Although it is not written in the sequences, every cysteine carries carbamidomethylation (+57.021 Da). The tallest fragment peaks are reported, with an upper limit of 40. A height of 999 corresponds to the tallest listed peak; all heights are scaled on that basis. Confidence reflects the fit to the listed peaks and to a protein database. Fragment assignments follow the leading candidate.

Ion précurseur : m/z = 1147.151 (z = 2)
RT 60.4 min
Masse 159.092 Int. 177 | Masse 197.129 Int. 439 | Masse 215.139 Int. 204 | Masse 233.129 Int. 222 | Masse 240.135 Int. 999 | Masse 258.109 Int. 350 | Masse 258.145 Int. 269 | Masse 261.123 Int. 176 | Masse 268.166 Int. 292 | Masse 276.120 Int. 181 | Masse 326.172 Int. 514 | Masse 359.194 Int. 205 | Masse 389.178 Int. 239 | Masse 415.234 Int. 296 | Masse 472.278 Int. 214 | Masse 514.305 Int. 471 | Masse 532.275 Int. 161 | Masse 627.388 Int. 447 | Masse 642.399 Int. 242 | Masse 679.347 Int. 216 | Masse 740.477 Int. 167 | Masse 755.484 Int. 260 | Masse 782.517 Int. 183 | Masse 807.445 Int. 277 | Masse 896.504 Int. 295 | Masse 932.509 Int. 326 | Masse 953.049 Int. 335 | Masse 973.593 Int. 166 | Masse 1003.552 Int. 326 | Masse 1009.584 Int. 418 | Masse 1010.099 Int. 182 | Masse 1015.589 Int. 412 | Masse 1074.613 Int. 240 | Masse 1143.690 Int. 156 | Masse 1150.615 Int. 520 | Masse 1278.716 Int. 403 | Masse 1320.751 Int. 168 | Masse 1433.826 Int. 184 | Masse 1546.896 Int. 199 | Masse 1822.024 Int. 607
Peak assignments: y2 +EQ (276.120), y9 (1015.589), y10 +K (1143.690), y16 (1822.024), b2 +IT (215.139), b4 +EK (472.278), b8 (932.509), b9 +A (1003.552), b10 +F (1150.615), b11 +K (1278.716), b16++ (896.504), b17++ +I (953.049), b18++ +I (1009.584), y2-H2O (258.109), b2-H2O (197.129), b3-H2O (326.172), internal PY-CO (233.129), internal EK-H2O (240.135), internal EK (258.145), internal PY (261.123), internal PGI (268.166), internal TEK (359.194), internal PGIF (415.234), internal PGIFV (514.305), internal PYSLA (532.275), internal PGIFVI (627.388), internal PYSLAF (679.347)
Putative IDs:
1. ITEKPYSLAFKPGIFVIIEQ 90%
Modifications: none | Chemical formula: C111H173N23O29 | Monoisotopic mass: 2292.2770 Da | Matched intensity: 78% | Measured neutral mass: 2292.287 Da | Stretches of unproven order: I1-T2, E3-K4, P5-L8, P12-V16, E19-Q20

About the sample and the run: The protein sample was treated with trypsin for digestion. Data acquired on Q Exactive.